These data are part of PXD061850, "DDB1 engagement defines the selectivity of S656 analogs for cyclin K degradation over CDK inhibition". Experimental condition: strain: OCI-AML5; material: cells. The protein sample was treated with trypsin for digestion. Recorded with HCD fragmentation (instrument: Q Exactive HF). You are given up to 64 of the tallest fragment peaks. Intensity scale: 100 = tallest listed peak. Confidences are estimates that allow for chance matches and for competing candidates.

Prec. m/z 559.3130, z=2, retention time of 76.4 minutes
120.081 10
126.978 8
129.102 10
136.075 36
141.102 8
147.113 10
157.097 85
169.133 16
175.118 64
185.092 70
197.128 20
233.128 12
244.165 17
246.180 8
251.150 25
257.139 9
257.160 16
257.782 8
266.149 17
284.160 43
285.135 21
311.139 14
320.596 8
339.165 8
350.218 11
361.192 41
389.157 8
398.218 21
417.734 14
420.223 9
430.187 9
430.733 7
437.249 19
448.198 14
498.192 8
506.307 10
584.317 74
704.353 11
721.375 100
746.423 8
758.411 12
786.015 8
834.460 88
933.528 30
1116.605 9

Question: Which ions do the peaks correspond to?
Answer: 721.375 (y5); 834.460 (y6); 157.097 (a2); 584.317 (y4); 185.092 (b2); 175.118 (y1); 284.160 (b3); 361.192 (y5++); 136.075 (imm. Y); 933.528 (y7); 251.150 (int(LH)); 285.135 (int(HF)); 398.218 (int(LHF)); 197.128 (int(PV)); 437.249 (y3); 266.149 (b3-H2O); 169.133 (int(PV-CO)); 257.160 (y2-NH3); 311.139 (int(FY)); 448.198 (int(HFY)); 417.734 (y6++); 704.353 (y5-NH3); 350.218 (int(VLH)); 120.081 (imm. F); 257.139 (int(HF-CO)); 420.223 (y3-NH3)

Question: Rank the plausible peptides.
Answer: SPVLHFYVR, almost certain, 99%

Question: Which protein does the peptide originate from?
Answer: Phosphoribosylformylglycinamidine synthase (PFAS, O15067), residues 2 to 10.

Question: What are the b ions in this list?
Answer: b2 and b3.